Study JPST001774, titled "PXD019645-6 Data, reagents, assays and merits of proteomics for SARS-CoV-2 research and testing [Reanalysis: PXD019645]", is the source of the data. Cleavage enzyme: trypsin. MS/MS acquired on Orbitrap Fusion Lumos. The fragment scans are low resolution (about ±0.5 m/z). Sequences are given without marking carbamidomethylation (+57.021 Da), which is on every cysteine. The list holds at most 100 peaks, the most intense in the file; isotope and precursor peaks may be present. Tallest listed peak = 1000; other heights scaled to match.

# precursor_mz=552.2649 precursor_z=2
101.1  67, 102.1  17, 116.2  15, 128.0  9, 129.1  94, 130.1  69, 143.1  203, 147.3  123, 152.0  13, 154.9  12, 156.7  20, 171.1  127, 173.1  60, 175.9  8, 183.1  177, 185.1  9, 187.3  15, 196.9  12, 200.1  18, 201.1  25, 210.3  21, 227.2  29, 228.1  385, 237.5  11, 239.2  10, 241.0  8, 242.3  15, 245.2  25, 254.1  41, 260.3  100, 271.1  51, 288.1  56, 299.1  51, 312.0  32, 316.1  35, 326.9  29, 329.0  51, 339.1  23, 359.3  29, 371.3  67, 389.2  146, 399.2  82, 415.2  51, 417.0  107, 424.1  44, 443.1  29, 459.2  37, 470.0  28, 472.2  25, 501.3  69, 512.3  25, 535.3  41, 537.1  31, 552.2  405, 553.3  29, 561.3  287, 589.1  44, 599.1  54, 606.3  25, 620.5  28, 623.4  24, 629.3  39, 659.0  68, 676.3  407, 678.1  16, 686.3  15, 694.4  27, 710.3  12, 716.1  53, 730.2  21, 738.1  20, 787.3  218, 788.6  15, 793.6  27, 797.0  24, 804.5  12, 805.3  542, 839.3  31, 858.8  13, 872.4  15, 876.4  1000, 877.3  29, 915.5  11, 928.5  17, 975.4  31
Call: GAVAEDGDELK - confident, 99%
Modifications: none; Theoretical neutral mass: 1102.5142 Da; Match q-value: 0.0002
Assigned peaks: 101.1 [a2] | 129.1 [b2] | 147.3 [y1] | 210.3 [b3-18] | 228.1 [b3] | 260.3 [y2] | 271.1 [a4] | 299.1 [b4] | 371.3 [y3-18] | 389.2 [y3] | 561.3 [y5] | 676.3 [y6] | 787.3 [y7-18] | 805.3 [y7] | 876.4 [y8] | 877.3 [y8 13C]